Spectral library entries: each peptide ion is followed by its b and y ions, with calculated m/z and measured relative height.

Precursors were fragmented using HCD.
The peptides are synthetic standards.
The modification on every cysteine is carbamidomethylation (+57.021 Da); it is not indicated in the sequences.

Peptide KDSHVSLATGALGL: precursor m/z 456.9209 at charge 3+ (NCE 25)
132.102 424 y1+
166.084 3 b3++
189.123 754 y2+
244.129 5 b2+
284.148 7 b5++
302.207 83 y3+
327.664 11 b6++
384.206 15 b7++
419.725 48 b8++
468.220 33 b4+
470.248 45 b9++
498.759 490 b10++
534.278 999 b11++
567.289 57 b5+
590.820 115 b12++
619.330 126 b13++
654.321 27 b6+
767.405 37 b7+
838.442 52 b8+
939.489 18 b9+
996.511 67 b10+
1067.548 319 b11+

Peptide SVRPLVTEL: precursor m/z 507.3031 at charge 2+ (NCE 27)
132.102 385 y1+
261.145 81 y2+
343.209 135 b3+
362.192 107 y3+
377.235 62 b7++
553.346 224 b5+
652.414 999 b6+
753.462 604 b7+
827.499 51 y7+
882.504 904 b8+

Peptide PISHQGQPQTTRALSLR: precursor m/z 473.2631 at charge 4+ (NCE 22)
175.119 13 y1+
211.144 41 b2+
218.121 17 b4++
282.150 93 b5++
310.661 49 b6++
374.690 381 b7++
381.560 279 y10+++
408.756 12 y7++
423.217 15 b8++
435.235 73 b4+
459.280 64 y8++
468.244 58 b13+++
485.939 101 y13+++
487.246 24 b9++
523.309 45 y9++
531.625 19 y14+++
560.636 398 y15+++
563.294 23 b5+
571.836 999 y10++
588.294 16 b11++
598.331 192 y16+++
620.315 21 b6+
635.865 54 y11++
664.376 147 y12++
728.405 38 y13++
748.374 75 b7+

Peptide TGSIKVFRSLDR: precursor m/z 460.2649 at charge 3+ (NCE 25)
159.076 205 b2+
175.119 180 y1+
246.108 124 b3+
359.193 21 b4+
397.219 90 y6++
445.266 53 b8++
446.754 324 y7++
490.262 44 y4+
510.801 824 y8++
567.343 505 y9++
602.838 260 b11++
610.859 999 y10++
639.370 884 y11++

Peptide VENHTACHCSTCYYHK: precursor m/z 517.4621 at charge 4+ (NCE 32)
147.113 957 y1+
229.118 907 b2+
284.172 997 y2+
447.235 643 y3+
575.562 527 y13+++
610.298 820 y4+
613.577 857 y14+++
656.591 919 y15+++
770.329 486 y5+
794.310 999 y12++
958.409 495 y7+
1118.439 428 y8+

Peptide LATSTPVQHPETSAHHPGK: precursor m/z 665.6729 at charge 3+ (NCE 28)
147.113 29 y1+
185.128 310 b2+
286.176 111 b3+
301.187 204 y3+
530.762 28 y10++
663.321 34 y12++
761.381 999 y14++
811.905 336 y15++
855.421 395 y16++
905.945 721 y17++
941.464 201 y18++
1060.517 128 y10+
1197.576 25 y11+